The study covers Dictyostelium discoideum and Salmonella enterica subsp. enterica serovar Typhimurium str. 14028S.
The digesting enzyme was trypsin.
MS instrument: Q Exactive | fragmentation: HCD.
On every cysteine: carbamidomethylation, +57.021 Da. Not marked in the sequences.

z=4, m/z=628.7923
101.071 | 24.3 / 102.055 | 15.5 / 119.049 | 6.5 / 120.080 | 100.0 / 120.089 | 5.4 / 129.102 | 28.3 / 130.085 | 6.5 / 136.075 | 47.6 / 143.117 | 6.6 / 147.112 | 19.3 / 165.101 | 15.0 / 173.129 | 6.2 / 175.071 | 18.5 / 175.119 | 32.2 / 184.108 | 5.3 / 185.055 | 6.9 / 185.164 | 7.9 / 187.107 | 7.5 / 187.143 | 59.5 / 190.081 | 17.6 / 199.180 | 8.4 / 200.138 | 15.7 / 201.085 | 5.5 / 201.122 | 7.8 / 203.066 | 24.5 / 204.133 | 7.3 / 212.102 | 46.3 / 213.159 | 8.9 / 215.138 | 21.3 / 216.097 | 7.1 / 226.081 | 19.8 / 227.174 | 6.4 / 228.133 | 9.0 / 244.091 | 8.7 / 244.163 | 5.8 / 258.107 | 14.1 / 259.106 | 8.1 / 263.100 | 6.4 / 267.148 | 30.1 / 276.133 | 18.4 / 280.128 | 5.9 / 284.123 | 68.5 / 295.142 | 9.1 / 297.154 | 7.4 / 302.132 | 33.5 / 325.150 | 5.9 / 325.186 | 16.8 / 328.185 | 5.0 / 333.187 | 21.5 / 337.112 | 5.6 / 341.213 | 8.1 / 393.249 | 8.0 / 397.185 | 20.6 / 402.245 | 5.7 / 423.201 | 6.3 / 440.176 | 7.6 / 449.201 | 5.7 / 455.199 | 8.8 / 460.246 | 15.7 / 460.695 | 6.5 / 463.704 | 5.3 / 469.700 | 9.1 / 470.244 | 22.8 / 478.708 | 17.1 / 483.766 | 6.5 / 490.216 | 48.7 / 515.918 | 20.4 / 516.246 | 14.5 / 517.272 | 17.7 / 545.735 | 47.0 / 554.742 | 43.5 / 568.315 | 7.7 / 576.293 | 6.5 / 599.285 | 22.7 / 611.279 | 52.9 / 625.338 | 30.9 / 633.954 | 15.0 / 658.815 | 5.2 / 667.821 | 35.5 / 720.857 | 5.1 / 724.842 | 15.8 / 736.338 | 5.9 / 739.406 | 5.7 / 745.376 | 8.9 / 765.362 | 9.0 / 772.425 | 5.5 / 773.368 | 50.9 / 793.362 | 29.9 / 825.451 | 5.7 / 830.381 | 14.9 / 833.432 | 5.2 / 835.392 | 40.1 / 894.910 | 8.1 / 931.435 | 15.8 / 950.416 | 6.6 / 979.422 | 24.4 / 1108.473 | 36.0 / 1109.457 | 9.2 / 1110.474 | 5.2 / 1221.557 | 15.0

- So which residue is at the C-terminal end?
  R, that is, arginine.

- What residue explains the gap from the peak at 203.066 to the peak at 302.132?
  Peak-to-peak difference 99.066; matches valine (V), residue mass 99.068.

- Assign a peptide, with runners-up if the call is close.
  DSVFFQENPNLIEGEGHEHSAR 0.99

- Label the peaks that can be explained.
  immonium Q = 101.071; immonium E = 102.055; immonium F = 120.080; a2 = 175.071; y1 = 175.119; NP-CO internal = 184.108; b2-H2O = 185.055; SV internal = 187.107; LI-CO internal = 199.180; NL-CO internal = 200.138; b2 = 203.066; NP internal = 212.102; EN-CO internal = 216.097; EN-H2O internal = 226.081; LI internal = 227.174; NL internal = 228.133; EN internal = 244.091; QE internal = 258.107; FF-CO internal = 267.148; FQ internal = 276.133; b3-H2O = 284.123; FF internal = 295.142; b3 = 302.132; PNL internal = 325.186; y3 = 333.187; NLI internal = 341.213; y7²⁺ = 397.185; FFQ internal = 423.201; b4 = 449.201; y4 = 470.244; y9²⁺ = 490.216; y14³⁺ = 515.918; y10-H2O²⁺ = 545.735; y10²⁺ = 554.742; y5 = 599.285; y11²⁺ = 611.279; y12-H2O²⁺ = 658.815; y12²⁺ = 667.821; y13²⁺ = 724.842; y6 = 736.338; y14²⁺ = 773.368; y7 = 793.362; y15²⁺ = 830.381; y16²⁺ = 894.910; y17-NH3²⁺ = 950.416; y9 = 979.422; y10 = 1108.473; y11 = 1221.557

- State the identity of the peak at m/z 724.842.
  The peak at m/z 724.842 is the ion y13²⁺, which here means the last 13 residues (NLIEGEGHEHSAR), charge 2+.

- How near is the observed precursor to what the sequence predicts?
  From the calculated m/z, 628.7926, an error of -0.6 ppm follows.

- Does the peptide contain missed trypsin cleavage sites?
  Missed cleavages: none.

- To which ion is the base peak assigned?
  The identity of the m/z 120.080 peak is immonium F: the immonium ion of phenylalanine.